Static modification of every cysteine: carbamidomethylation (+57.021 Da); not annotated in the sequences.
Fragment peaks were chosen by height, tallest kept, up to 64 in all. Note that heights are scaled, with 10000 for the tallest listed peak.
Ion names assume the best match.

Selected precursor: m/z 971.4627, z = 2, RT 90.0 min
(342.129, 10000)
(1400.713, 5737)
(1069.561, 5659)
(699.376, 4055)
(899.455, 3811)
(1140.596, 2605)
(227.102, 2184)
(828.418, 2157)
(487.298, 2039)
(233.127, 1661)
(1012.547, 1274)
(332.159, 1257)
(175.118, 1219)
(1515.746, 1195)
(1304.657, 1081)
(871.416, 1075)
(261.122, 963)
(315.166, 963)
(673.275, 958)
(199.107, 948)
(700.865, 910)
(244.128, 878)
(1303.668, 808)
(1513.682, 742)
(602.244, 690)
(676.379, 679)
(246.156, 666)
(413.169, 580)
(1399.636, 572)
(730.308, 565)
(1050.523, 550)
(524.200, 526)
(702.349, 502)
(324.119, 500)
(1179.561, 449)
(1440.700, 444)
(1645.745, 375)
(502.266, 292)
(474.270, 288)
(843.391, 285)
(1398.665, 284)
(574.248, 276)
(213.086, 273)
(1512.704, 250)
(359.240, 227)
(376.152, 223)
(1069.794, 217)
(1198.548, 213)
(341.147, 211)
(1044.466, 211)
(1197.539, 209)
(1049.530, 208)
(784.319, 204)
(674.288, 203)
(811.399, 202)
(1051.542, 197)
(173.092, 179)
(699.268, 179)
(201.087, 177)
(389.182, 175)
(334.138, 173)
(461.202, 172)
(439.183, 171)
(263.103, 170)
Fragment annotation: y(1) +R at 175.118, y(2) +A at 246.156, y(3) +L at 359.240, y(4) +Q at 487.298, y(6) +PD at 699.376, y(7) +E at 828.418, y(8) +A at 899.455, y(9) +L at 1012.547, y(10) +G at 1069.561, y(11) +A at 1140.596, y(12) +Y at 1303.668, y(13) +P at 1400.713, y(13)^2+ at 700.865, y(14) +D at 1515.746, y(16)^2+ +PE at 871.416, b(2) +EA at 201.087, y(7)-17 at 811.399, y(10)-18 at 1051.542, b(5)-18 at 524.200, b(7)-18 at 784.319, a(2) at 173.092, int PE-28 at 199.107, int DP at 213.086, int PE at 227.102, int PY-28 at 233.127, int PY at 261.122, int PED-18 at 324.119, int PYA at 332.159, int PDQ at 341.147, int PED at 342.129, int DPY at 376.152, int PYAG at 389.182, int APED at 413.169, int PEDP at 439.183, int PYAGL at 502.266, int PEDPY at 602.244
Assignment: EAPEDPYAGLAEPDQLAR
Estimated probability: 99%
Formula: C84H128N22O31 | Mass error: -0.4 ppm | Backbone bonds with an ion: 14 of 17 | Protein match: PmbA (SPO3442, Q5LMX0) | Organism: Ruegeria pomeroyi | Neutral mass: 1940.911 Da

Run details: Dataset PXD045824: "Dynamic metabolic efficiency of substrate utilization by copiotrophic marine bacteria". The study's record names Alteromonas macleodii and Ruegeria pomeroyi DSS-3. The sample: strain: DSS-3; material: cells; medium: acetate. Peptides were produced with trypsin as the protease. Acquired on Orbitrap Fusion.